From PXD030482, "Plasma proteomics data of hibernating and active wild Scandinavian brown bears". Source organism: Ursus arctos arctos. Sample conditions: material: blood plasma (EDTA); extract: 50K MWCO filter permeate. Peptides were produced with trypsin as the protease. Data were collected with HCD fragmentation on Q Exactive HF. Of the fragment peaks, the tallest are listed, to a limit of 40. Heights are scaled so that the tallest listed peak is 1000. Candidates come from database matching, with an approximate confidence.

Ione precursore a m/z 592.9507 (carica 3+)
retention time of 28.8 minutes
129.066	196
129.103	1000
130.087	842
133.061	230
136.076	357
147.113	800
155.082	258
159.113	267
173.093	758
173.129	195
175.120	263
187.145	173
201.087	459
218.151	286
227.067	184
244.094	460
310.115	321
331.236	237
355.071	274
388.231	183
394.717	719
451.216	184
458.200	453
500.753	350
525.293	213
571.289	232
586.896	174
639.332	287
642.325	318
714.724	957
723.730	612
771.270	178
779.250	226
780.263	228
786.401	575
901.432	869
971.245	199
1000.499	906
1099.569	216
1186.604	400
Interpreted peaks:
173.093 a2
175.120 y1
201.087 b2
388.231 y3
451.216 y7^2
500.753 y8^2
525.293 y4
639.332 y5
786.401 y6
901.432 y7
1000.499 y8
1099.569 y9
1186.604 y10
What it could be:
1. AEDQFSVVDFNHNVR (prob. 99%)
PTMs: none
Molecular formula: C77H113N23O26
Precursor error: +4.2 ppm
Bonds covered: 10 of 14
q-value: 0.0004
Residues whose order the peaks leave open: A1-E2, D3-F5, N13-V14